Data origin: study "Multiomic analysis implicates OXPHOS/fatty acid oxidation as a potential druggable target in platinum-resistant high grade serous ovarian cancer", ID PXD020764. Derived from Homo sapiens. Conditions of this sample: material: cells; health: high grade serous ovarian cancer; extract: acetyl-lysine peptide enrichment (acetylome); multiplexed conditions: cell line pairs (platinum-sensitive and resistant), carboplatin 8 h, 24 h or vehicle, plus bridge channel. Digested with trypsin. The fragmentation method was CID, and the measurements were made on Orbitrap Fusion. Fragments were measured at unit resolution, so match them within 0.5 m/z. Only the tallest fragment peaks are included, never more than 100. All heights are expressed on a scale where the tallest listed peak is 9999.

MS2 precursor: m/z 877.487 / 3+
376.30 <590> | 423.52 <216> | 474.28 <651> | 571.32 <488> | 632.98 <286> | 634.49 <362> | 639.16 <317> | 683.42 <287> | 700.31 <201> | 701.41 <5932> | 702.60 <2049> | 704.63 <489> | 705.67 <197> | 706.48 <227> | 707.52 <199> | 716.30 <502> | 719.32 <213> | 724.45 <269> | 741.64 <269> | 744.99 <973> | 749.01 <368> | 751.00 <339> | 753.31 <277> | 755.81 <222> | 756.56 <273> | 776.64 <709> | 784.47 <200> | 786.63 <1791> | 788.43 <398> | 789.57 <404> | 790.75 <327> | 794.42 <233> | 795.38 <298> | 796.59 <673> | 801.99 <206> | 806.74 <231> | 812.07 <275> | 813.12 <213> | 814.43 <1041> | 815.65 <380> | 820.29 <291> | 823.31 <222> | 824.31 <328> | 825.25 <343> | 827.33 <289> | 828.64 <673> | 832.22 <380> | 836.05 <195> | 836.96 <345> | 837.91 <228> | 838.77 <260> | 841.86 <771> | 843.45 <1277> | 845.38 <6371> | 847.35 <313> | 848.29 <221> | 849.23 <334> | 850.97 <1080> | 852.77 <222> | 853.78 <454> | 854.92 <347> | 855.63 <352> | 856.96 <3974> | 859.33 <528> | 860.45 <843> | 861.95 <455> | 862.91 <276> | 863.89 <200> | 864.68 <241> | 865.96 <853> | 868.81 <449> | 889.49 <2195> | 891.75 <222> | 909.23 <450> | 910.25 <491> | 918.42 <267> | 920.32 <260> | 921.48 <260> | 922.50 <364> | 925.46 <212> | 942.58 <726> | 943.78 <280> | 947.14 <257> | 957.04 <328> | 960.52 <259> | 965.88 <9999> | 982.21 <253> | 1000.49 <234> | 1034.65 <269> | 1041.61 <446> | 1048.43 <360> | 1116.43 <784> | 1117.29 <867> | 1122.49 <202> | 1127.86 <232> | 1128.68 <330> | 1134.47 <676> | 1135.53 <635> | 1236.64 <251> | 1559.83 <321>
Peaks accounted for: 376.30 [y1], 683.42 [y4-H2O], 701.41 [y4], 702.60 [y4 iso1], 786.63 [b13-H2O²⁺], 814.43 [y5], 843.45 [y14²⁺], 845.38 [b14²⁺], 942.58 [y6], 943.78 [y6 iso1], 965.88 [b16²⁺], 1041.61 [y7], 1134.47 [b8]
Match: (tmt)-GTEC(cam)VK(ac)STPVTSAVQIPEVK(tmt)
How sure: 99%
PTMs: a TMT 6/10/11-plex tag on the N-terminus, carbamidomethylation on C4, acetylation on K6 and a TMT 6/10/11-plex tag on K20; Chemical formula: C109[13C]8H198N26[15N]2O37S; Explained intensity: 46%; Bond coverage: 7 of 19; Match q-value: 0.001; Organism: Homo sapiens; Observed mass: 2629.439 Da; Order taken from the database: G1-K6, S7-T8, P9-A13, P17-V19